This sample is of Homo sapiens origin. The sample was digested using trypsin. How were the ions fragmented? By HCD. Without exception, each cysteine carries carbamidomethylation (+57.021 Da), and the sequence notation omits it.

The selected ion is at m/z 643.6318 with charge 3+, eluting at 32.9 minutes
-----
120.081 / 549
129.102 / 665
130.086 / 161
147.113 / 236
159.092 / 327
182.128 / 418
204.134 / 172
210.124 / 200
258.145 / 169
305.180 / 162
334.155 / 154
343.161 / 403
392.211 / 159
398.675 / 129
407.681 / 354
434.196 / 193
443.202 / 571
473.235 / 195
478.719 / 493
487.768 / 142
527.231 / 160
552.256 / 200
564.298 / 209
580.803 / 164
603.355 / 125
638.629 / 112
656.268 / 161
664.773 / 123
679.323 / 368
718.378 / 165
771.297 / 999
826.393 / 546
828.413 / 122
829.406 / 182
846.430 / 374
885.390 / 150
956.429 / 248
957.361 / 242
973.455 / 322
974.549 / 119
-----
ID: [Acetyl]-HRHPDEAAFFDTASTGK, probability 99%
Formula: C84H121N25O28 | Calculated monoisotopic mass: 1927.8813 Da | Precursor error: -4.0 ppm | Intensity explained: 61% | Backbone bonds with an ion: 12 of 16 | Organism: Homo sapiens | Measured neutral mass: 1927.874 Da | Order taken from the database: H1-H3, P4-D5, T12-A13
Assignments:
y1	147.11
y2	204.13
y3	305.18
y4	392.21
y6	564.30
y7	679.32
y8	826.39
y9	973.46
b3	473.24
b5++	343.16
b6++	407.68
b7	885.39
b7++	443.20
b8	956.43
b8++	478.72
b9++	552.26
y1-H2O	129.10
y1-NH3	130.09
b5-H2O++	334.16
b6-H2O++	398.68
b7-H2O++	434.20
immonium F	120.08